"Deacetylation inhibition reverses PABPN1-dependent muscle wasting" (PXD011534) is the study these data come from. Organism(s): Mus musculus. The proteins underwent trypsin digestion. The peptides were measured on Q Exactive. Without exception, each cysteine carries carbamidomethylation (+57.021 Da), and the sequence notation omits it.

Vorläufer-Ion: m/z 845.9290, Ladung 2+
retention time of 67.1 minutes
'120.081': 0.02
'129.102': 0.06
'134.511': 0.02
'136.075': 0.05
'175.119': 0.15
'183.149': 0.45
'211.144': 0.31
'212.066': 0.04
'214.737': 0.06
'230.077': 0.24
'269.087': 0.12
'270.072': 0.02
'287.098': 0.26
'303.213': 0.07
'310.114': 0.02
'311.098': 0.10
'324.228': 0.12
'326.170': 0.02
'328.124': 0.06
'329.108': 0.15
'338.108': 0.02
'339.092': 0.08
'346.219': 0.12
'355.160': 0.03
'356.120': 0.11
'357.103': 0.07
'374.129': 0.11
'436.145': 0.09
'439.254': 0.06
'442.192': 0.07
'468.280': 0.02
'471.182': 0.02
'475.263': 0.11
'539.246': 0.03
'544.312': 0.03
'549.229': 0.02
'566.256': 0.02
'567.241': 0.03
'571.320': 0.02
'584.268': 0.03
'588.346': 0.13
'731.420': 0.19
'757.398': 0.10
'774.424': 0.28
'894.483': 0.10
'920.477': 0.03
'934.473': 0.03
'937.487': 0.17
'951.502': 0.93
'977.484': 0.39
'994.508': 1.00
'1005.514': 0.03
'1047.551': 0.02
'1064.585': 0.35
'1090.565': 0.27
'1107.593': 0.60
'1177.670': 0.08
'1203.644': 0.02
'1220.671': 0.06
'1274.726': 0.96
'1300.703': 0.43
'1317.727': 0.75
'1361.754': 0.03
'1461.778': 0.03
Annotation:
| m/z | ion |
|---|---|
| 175.119 | y1 +R |
| 346.219 | y2 +K(carb) |
| 475.263 | y3 +E |
| 588.346 | y4 +L |
| 774.424 | y5 +W |
| 937.487 | y6 +Y |
| 994.508 | y7 +G |
| 1107.593 | y8 +L |
| 1220.671 | y9 +I |
| 1317.727 | y10 +P |
| 1461.778 | y12 +GS |
| 230.077 | b2 +DN |
| 287.098 | b3 +G |
| 374.129 | b4 +S |
| 471.182 | b5 +P |
| 584.268 | b6 +I |
| 571.320 | y4-NH3 |
| 757.398 | y5-NH3 |
| 977.484 | y7-NH3 |
| 1090.565 | y8-NH3 |
| 1203.644 | y9-NH3 |
| 1300.703 | y10-NH3 |
| 212.066 | b2-H2O |
| 269.087 | b3-H2O |
| 270.072 | b3-NH3 |
| 356.120 | b4-H2O |
| 357.103 | b4-NH3 |
| 566.256 | b6-H2O |
| 567.241 | b6-NH3 |
| 183.149 | int. PI-CO |
| 211.144 | int. PI |
| 324.228 | int. PIL |
| 544.312 | int. PILGY |
| 136.075 | imm(Y) |
Candidates, best first:
  DNGSPILGYWLEK(carb)R 0.90
Theoretical neutral mass: 1689.8475 Da
Precursor error: -2.4 ppm
Explained intensity: 64%
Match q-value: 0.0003
Source protein: Titin (Ttn, A2ASS6)
Protein positions: 16717-16730
Species: Mus musculus
Neutral mass: 1689.843 Da
Order taken from the database: D1-N2